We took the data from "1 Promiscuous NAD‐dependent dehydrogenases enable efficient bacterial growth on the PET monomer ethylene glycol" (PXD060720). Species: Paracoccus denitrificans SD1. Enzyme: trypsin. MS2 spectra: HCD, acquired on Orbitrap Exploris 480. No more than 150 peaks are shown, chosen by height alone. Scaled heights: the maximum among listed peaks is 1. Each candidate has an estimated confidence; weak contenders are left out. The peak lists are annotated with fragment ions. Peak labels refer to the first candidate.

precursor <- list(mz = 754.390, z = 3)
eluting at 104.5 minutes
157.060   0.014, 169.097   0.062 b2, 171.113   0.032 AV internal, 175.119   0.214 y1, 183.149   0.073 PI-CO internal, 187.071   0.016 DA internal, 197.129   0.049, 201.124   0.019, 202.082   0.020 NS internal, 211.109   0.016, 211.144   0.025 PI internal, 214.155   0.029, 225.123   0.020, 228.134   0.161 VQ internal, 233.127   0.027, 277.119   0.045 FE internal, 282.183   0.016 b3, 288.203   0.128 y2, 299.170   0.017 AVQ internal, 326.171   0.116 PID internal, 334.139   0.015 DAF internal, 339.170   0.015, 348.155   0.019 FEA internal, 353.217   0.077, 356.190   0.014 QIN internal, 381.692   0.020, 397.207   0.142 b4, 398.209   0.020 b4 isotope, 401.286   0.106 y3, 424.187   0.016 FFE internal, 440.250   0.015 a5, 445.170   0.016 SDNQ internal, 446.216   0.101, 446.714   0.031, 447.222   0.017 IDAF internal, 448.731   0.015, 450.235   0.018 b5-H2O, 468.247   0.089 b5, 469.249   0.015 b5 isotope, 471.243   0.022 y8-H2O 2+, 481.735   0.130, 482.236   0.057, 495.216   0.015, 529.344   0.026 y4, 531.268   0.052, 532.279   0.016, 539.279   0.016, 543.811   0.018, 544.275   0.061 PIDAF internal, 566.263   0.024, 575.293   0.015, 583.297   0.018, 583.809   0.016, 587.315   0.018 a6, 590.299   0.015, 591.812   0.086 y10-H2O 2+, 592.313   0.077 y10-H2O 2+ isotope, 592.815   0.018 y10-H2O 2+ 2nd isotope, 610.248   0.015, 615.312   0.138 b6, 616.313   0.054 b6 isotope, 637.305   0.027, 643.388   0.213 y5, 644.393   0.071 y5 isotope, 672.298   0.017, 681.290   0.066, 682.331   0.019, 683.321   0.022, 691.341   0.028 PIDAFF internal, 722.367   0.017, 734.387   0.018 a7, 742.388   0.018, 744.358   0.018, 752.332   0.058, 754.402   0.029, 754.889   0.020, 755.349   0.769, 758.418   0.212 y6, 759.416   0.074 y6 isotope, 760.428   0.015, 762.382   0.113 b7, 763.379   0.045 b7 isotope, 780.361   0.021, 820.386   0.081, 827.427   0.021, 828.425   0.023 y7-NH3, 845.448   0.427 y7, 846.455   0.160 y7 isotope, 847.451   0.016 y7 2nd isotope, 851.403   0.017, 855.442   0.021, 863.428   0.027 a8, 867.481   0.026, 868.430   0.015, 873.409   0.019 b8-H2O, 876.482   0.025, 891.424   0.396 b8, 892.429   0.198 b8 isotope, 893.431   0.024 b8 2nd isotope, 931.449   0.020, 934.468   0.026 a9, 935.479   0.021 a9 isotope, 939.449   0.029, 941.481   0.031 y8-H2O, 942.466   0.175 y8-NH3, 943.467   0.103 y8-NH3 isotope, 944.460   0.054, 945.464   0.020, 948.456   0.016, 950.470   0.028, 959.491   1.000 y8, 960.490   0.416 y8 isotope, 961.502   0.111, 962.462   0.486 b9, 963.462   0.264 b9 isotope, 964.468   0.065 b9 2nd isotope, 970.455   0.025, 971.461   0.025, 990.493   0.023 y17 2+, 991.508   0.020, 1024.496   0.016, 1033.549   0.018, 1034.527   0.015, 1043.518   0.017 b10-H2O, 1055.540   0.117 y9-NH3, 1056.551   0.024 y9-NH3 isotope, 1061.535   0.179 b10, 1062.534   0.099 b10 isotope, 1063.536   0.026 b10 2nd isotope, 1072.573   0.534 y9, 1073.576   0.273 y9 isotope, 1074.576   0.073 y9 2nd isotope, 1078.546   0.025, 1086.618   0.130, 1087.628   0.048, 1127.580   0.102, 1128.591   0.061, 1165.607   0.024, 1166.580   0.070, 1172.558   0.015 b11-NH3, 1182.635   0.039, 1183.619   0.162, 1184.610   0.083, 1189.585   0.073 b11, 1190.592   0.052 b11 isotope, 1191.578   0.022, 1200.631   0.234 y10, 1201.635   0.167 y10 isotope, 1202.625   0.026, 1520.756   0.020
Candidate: APIDAFFEAVQINSDNQILR
Confidence: confident, 98%
Calculated monoisotopic mass: 2260.1488 Da
Backbone bonds with an ion: 18 of 19
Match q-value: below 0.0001
Protein's organism: Paracoccus denitrificans
Residues the ladder does not order: A1-P2